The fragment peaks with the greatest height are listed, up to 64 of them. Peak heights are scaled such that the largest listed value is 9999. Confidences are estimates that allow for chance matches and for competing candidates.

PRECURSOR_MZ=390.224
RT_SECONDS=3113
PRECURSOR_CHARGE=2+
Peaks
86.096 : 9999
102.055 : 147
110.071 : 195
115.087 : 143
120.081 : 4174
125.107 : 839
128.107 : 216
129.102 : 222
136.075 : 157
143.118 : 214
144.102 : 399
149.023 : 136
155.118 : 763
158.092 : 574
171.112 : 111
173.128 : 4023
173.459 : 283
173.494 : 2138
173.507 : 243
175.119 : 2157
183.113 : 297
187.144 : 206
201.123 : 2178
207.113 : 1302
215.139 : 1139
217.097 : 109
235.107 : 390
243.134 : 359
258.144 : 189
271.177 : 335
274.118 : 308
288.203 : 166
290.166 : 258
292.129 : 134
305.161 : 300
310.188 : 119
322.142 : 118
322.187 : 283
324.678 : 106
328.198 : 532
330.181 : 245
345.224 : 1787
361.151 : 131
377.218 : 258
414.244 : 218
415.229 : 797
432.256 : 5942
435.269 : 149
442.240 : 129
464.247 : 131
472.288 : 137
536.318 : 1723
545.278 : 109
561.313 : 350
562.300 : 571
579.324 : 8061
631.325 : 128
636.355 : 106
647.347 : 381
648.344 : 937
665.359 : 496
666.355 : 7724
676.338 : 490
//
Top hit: LSFSGLR
Estimated probability: 0.99
Modified residues: none; Elemental formula: C35H58N10O10; Intensity explained: 81%; Backbone bonds with an ion: 6 of 6; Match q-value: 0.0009; Residues the ladder does not order: none
Fragment assignments: 86.096 is immonium L/I; 120.081 is immonium F; 143.118 is internal GL-CO; 158.092 is y_1-NH3; 171.112 is internal GL; 173.128 is a_2; 175.119 is y_1; 183.113 is b_2-H2O; 201.123 is b_2; 207.113 is internal SF-CO; 217.097 is internal SF-H2O; 235.107 is internal SF; 258.144 is internal SGL; 271.177 is y_2-NH3; 274.118 is internal FSG-H2O; 288.203 is y_2; 290.166 is y_5++; 292.129 is internal FSG; 322.142 is internal SFS; 324.678 is y_6-H2O++; 328.198 is y_3-NH3; 330.181 is b_3-H2O; 345.224 is y_3; 414.244 is y_4-H2O; 415.229 is y_4-NH3; 432.256 is y_4; 561.313 is y_5-H2O; 562.300 is y_5-NH3; 579.324 is y_5; 648.344 is y_6-H2O; 666.355 is y_6

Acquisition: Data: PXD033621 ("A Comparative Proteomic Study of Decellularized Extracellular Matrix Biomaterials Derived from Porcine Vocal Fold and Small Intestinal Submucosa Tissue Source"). Sampled organism(s): Sus scrofa. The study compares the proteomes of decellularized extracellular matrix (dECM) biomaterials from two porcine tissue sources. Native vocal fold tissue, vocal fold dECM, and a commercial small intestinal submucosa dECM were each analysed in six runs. Experimental condition: material: vocal fold; treatment: decellularized. The peptides result from digestion with trypsin. The instrument used was Orbitrap Fusion.